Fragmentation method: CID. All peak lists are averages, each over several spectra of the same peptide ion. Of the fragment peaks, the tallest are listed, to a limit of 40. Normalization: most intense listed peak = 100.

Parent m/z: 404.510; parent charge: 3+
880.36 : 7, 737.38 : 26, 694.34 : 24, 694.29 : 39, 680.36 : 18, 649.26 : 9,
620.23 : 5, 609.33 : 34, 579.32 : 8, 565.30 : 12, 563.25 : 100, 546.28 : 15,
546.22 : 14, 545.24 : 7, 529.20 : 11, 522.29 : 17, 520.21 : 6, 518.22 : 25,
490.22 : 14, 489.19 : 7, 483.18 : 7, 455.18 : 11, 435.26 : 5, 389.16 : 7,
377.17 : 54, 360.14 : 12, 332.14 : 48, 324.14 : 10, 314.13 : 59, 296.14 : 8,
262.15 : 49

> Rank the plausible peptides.
- GHHWMWDSR, near certain

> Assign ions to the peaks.
262.15,y2
296.14,int. HW-CO
314.13,b3-H2O
324.14,int. HW
332.14,b3
360.14,y3-NH3
377.17,y3
455.18,int. HWM
490.22,a4
518.22,b4
545.24,y4-H2O
546.22,y4-NH3
563.25,y4
649.26,b5
694.29,y5
880.36,y6

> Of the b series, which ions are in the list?
b3, b4 and b5.